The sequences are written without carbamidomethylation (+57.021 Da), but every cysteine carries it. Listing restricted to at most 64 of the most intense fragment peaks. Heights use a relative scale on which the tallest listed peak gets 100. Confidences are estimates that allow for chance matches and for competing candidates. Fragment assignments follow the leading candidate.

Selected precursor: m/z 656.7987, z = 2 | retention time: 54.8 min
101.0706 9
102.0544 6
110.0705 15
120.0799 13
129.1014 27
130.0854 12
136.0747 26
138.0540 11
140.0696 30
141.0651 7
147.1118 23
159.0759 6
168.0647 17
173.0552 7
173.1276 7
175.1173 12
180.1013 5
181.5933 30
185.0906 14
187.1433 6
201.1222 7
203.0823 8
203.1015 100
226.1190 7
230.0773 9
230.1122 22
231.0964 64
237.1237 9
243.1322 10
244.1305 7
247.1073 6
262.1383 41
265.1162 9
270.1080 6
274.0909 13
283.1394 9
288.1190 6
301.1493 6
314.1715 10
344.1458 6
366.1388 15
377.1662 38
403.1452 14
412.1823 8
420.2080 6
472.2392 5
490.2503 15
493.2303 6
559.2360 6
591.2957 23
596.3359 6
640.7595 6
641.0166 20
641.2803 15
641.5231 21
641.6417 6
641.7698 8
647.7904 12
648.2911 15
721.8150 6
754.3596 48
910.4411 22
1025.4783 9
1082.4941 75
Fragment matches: 102.0544 = E immonium | 129.1014 = y1-H2O | 130.0854 = y1-NH3 | 136.0747 = Y immonium | 147.1118 = y1 | 173.0552 = GD internal | 203.1015 = a2 | 230.0773 = GDG internal | 231.0964 = b2 | 237.1237 = YT-CO internal | 244.1305 = y2-H2O | 247.1073 = YT-H2O internal | 262.1383 = y2 | 265.1162 = YT internal | 270.1080 = b3-H2O | 288.1190 = b3 | 344.1458 = LN(+0.98)D internal | 377.1662 = y3 | 403.1452 = b4 | 472.2392 = y4-H2O | 490.2503 = y4 | 493.2303 = YTLN(+0.98) internal | 559.2360 = b6 | 591.2957 = y5 | 647.7904 = precursor-H2O++ | 648.2911 = precursor-NH3++ | 754.3596 = y6 | 910.4411 = y8 | 1025.4783 = y9 | 1082.4941 = y10
Proposed peptide: TEGDGVYTLN(+0.98)DK - 0.99
Modified residues: deamidation on N10
Error: -0.1 ppm
Bond coverage: 9 of 11
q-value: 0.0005
Observed mass: 1311.583 Da
Residues whose order the peaks leave open: T1-E2, G5-V6

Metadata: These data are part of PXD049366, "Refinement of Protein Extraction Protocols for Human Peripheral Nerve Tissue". This one is from Homo sapiens. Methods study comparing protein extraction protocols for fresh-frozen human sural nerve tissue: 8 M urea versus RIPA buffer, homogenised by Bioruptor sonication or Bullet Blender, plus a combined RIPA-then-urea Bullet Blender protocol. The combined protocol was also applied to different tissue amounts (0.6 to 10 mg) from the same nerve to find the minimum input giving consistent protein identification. Enzyme used for proteolysis: trypsin. Tandem mass spectra were obtained on Orbitrap Eclipse by means of HCD fragmentation.